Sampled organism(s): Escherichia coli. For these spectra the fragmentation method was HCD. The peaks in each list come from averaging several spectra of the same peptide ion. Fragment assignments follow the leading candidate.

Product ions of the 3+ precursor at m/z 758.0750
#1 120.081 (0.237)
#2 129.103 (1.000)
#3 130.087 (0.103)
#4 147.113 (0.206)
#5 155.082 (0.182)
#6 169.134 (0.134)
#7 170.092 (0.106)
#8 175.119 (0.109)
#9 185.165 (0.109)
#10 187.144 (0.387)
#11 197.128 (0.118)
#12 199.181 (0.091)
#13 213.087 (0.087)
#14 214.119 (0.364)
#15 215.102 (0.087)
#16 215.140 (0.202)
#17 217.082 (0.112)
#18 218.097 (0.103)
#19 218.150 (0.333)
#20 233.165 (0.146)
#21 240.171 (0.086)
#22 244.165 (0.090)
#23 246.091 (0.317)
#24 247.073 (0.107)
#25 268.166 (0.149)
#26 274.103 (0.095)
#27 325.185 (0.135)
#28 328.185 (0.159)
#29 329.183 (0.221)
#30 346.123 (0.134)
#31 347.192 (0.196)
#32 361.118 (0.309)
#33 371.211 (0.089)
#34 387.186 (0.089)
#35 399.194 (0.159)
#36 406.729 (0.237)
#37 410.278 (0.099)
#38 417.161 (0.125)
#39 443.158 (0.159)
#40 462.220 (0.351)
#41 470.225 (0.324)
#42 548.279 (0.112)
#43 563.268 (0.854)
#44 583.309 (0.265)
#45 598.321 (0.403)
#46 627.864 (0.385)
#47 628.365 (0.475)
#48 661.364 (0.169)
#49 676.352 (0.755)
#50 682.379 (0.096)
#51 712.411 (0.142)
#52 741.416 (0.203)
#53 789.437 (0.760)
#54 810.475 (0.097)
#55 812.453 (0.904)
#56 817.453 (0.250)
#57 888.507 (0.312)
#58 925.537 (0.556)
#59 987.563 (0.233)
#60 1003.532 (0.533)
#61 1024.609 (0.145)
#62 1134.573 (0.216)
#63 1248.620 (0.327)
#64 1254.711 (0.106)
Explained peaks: {"129.10": "y1-H2O", "130.09": "y1-NH3", "147.11": "y1", "187.14": "a2", "197.13": "b2-H2O", "214.12": "VN internal", "215.10": "DV internal", "215.14": "b2", "217.08": "TD internal", "218.10": "NM-CO internal", "218.15": "y2", "246.09": "NM internal", "247.07": "MD internal", "274.10": "SDA internal", "328.19": "DVL internal", "329.18": "y3-H2O", "346.12": "TDE internal", "347.19": "y3", "361.12": "NMD internal", "371.21": "b7++", "387.19": "SDAI internal", "399.19": "PVSD internal", "406.73": "b8++", "417.16": "TDEA internal", "462.22": "y4", "470.23": "PVSDA internal", "563.27": "y5", "583.31": "PVSDAI internal", "676.35": "y6", "741.42": "b7", "789.44": "y7", "812.45": "b8", "888.51": "y8", "925.54": "b9", "1003.53": "y9", "1024.61": "b10", "1134.57": "y10", "1248.62": "y11"}
Best match: TLKPVSDAIVNMDVLITDEAK - high
Modifications: none | Formula: C99H170N24O34S | Theoretical neutral mass: 2271.2032 Da | Source protein: Flagellar hook-associated protein 1 (flgK, P33235) | Protein positions: 412-432 | Protein's organism: Escherichia coli | Order not fixed by the main ion series: T1-L2, K3-D7